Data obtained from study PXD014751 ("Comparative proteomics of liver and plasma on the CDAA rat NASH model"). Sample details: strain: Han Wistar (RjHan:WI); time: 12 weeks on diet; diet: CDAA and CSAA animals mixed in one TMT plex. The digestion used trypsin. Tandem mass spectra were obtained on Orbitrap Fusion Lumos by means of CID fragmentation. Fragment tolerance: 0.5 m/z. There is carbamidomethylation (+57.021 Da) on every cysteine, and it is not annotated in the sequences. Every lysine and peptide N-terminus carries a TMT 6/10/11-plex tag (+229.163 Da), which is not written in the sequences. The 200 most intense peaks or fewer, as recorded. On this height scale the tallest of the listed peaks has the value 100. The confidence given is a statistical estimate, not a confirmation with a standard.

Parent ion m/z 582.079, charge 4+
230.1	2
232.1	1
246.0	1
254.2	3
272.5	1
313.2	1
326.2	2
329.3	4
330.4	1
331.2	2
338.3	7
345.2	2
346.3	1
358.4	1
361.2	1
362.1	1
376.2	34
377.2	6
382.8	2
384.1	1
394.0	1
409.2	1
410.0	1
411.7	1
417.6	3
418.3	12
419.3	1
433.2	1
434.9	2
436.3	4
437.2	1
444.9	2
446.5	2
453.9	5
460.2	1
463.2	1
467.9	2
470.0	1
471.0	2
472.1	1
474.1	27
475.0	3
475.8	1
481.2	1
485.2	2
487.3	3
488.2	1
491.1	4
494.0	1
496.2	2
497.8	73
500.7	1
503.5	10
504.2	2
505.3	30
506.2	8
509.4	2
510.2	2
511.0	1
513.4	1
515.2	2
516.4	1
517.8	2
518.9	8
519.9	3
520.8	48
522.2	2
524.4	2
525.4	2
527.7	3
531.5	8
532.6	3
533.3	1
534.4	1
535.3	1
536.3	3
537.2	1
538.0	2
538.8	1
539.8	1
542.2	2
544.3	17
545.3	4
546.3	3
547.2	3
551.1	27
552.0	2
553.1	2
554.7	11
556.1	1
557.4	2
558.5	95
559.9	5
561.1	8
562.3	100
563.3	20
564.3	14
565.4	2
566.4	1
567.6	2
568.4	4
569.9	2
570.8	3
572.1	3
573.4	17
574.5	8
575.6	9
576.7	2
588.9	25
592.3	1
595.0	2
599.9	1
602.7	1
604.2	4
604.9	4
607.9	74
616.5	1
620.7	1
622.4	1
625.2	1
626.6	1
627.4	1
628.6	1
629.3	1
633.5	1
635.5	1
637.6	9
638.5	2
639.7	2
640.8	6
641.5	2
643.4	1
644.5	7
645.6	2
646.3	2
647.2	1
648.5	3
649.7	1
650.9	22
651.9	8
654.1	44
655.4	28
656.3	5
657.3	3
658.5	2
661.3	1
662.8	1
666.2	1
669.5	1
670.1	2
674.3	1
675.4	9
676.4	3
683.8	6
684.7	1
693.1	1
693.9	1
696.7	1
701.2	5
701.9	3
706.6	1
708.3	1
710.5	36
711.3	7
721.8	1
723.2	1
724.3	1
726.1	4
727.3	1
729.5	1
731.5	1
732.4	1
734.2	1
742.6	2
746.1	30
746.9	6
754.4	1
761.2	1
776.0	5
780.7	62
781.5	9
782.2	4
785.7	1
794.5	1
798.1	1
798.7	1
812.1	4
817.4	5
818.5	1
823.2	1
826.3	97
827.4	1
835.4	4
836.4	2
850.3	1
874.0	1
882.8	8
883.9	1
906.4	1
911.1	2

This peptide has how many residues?
The peptide is 18 residues long.

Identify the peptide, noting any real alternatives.
VNHALSEGLGVIACIGEK - 99%

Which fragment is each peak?
376.2,y(1)
377.2,y(1) iso1
418.3,y(5)(2+)
487.3,y(2)-H2O
488.2,y(2)-H2O iso1
505.3,y(2)
506.2,y(2) iso1
544.3,y(3)-H2O
562.3,y(3)
575.6,b(9)(2+)
654.1,b(11)(2+)
675.4,y(4)
676.4,y(4) iso1
710.5,b(12)(2+)
746.1,b(13)(2+)
826.3,b(14)(2+)
835.4,y(5)
836.4,y(5) iso1

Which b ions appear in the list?
b9, b11, b12, b13 and b14.